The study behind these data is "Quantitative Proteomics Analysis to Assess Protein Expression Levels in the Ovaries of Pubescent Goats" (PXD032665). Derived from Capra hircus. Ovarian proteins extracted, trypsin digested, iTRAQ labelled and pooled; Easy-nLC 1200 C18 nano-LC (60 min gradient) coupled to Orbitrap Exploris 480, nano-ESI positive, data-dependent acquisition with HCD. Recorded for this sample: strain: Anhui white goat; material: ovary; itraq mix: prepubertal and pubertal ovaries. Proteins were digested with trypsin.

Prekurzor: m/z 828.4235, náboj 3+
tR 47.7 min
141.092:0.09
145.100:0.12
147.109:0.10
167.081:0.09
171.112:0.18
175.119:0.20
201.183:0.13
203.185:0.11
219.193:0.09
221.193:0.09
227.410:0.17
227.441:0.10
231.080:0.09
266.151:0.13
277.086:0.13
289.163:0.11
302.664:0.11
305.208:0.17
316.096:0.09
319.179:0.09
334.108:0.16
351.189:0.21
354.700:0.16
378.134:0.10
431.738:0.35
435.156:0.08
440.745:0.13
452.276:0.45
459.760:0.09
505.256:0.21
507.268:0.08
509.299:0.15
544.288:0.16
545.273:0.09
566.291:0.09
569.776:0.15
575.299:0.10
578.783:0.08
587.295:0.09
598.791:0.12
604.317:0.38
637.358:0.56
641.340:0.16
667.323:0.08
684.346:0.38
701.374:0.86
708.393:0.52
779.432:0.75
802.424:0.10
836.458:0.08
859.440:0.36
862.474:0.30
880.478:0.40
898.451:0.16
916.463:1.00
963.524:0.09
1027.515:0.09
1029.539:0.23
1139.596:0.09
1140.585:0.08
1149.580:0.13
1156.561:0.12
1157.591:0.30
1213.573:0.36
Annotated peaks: y(1)+ +R 175.119, y(2)+ +N 289.163, y(4)+ +AF 507.268, y(5)+ +P 604.317, y(5)++ 302.664, y(6)+ +P 701.374, y(6)++ 351.189, y(7)+ +T 802.424, y(8)+ +G 859.440, y(9)+ +G 916.463, y(10)+ +I 1029.539, y(12)+ +GA 1157.591, b(1)+ +(+304.21)-F 452.276, b(2)+ +G 509.299, b(3)+ +Q 637.358, b(4)+ +A 708.393, b(5)+ +A 779.432, b(6)+ +T 880.478, b(7)+ +M(+15.99) 1027.515, b(8)+ +E 1156.561, b(9)+ +G 1213.573, y(5)-NH3+ 587.295, y(6)-NH3+ 684.346, y(9)-H2O+ 898.451, y(12)-H2O+ 1139.596, y(12)-NH3+ 1140.585, b(6)-H2O+ 862.474, b(9)-CH4SO+ 1149.580, internal GI 171.112, internal PPA 266.151, internal M(+15.99)E 277.086, internal M(+15.99)EG-H2O 316.096, internal M(+15.99)EG 334.108, internal TM(+15.99)E 378.134, internal TM(+15.99)EG 435.156
Shortlist: {"(+304.21)-FGQAATM(+15.99)EGIGAIGGTPPAFNR": 0.99}
Molecular formula: C102[13C]7H171N30[15N]O33S; Bond coverage: 19 of 21; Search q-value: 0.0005; Source protein: Non-POU domain-containing octamer-binding protein (NONO, A0A452DKZ8); Protein positions: 434-455; Order not shown by the fragments: G11-A12, A19-F20